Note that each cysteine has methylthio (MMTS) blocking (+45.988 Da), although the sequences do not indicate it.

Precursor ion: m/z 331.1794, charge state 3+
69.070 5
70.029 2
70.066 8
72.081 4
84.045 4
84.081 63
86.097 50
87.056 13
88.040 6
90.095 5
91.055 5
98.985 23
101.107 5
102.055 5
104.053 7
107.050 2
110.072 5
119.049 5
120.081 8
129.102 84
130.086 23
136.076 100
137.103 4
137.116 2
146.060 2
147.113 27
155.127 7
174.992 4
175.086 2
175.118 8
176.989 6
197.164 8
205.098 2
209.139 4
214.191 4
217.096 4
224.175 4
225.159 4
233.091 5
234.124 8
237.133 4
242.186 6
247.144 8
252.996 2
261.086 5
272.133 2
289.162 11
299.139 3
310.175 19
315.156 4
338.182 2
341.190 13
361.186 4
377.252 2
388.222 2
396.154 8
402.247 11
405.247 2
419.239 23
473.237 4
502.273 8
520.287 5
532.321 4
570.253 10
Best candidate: KIYNYYK
Confidence: 0.99
Could also be: none found
Calculated mass: 990.5175 Da | Mass error: -1.1 ppm | Explained intensity: 61% | Order not shown by the fragments: K1-I2
Peak labels:
69.070 5 none
70.029 2 none
70.066 8 none
72.081 4 none
84.045 4 none
84.081 63 Imm-K-NH3
86.097 50 Imm-L/I
87.056 13 Imm-N
88.040 6 none
90.095 5 none
91.055 5 none
98.985 23 none
101.107 5 a1
102.055 5 none
104.053 7 none
107.050 2 none
110.072 5 none
119.049 5 none
120.081 8 none
129.102 84 y1-H2O
130.086 23 y1-NH3
136.076 100 Imm-Y
137.103 4 none
137.116 2 none
146.060 2 none
147.113 27 y1
155.127 7 none
174.992 4 none
175.086 2 none
175.118 8 none
176.989 6 none
197.164 8 none
205.098 2 none
209.139 4 none
214.191 4 a2
217.096 4 none
224.175 4 b2-H2O
225.159 4 b2-NH3
233.091 5 none
234.124 8 none
237.133 4 none
242.186 6 b2
247.144 8 none
252.996 2 none
261.086 5 none
272.133 2 none
289.162 11 none
299.139 3 none
310.175 19 y2
315.156 4 none
338.182 2 none
341.190 13 none
361.186 4 none
377.252 2 a3
388.222 2 b3-NH3
396.154 8 none
402.247 11 none
405.247 2 b3
419.239 23 none
473.237 4 y3
502.273 8 none
520.287 5 none
532.321 4 none
570.253 10 y4-NH3

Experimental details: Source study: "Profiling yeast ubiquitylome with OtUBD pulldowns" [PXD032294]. Source organism: Saccharomyces cerevisiae. The sample: material: whole cell lysate, affinity pulldown eluate; medium: YPD; time: mid-exponential phase. Protein digestion was performed with trypsin. The data come from Q Exactive.